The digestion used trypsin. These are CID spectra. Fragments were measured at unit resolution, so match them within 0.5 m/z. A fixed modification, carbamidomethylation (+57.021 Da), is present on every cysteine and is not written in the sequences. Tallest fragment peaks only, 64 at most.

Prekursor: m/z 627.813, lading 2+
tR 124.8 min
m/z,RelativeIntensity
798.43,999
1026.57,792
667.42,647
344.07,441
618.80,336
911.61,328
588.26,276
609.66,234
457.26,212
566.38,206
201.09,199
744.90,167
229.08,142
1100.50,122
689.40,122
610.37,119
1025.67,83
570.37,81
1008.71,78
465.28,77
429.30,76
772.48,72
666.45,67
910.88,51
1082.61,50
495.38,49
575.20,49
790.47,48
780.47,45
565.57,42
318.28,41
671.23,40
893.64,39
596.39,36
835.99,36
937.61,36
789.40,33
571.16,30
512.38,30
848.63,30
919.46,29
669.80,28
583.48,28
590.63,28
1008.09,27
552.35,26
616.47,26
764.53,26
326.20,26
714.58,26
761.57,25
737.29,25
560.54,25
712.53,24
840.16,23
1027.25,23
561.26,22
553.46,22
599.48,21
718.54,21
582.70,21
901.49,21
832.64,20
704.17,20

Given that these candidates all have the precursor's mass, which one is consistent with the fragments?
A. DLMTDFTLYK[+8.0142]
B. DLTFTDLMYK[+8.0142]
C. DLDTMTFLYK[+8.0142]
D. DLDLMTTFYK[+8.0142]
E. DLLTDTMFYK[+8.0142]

Choice D, DLDLMTTFYK[+8.0142].

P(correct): 0.99
Peak assignments: 318.28 y2, 465.28 y3, 566.38 y4, 667.42 y5, 798.43 y6, 911.61 y7, 1026.57 y8, 229.08 b2, 344.07 b3, 457.26 b4, 588.26 b5, 689.40 b6, 790.47 b7, 937.61 b8, 1100.50 b9, 780.47 y6-18, 326.20 b3-18, 772.48 b7-18, 919.46 b8-18, 1082.61 b9-18, 201.09 a2, 429.30 a4, 570.37 y9^2 or b5-18, 618.80 precursor-18^2